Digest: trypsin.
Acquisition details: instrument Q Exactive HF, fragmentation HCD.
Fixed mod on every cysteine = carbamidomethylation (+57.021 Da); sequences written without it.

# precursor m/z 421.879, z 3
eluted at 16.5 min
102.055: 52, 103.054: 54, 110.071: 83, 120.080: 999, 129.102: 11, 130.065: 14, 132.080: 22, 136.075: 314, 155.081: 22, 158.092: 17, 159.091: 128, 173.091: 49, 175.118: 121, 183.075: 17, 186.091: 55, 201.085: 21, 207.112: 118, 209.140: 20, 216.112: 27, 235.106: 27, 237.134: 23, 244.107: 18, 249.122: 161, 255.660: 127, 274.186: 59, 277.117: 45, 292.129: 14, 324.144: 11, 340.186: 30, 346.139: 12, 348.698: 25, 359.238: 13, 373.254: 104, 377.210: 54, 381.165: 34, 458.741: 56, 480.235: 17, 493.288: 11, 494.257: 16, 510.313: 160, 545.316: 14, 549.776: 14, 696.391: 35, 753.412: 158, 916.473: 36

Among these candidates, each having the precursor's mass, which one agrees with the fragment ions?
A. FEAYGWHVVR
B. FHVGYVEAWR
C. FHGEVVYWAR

A
How many b and y ions match? 13 for A, 1 for B and 1 for C.

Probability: 0.99
Interpreted peaks: 120.080 (immonium F); 136.075 (immonium Y); 249.122 (a2); 510.313 (y4); 753.412 (y6); 159.091 (immonium W); 255.660 (y4^2); 175.118 (y1); 207.112 (int. AY-CO); 373.254 (y3); 110.071 (immonium H); 274.186 (y2); 458.741 (y7^2); 377.210 (y6^2); 102.055 (immonium E); 173.091 (int. EA-CO); 277.117 (b2); 916.473 (y7); 696.391 (y5); 381.165 (int. GWH); 340.186 (y5-NH3^2); 216.112 (int. GW-CO); 235.106 (int. AY); 348.698 (y5^2); 237.134 (int. HV); 201.085 (int. EA); 209.140 (int. HV-CO); 244.107 (int. GW); 480.235 (int. GWHV); 158.092 (y1-NH3); 183.075 (int. EA-H2O); 494.257 (y8^2); 549.776 (y9-H2O^2); 292.129 (int. AYG); 493.288 (y4-NH3); 324.144 (int. WH)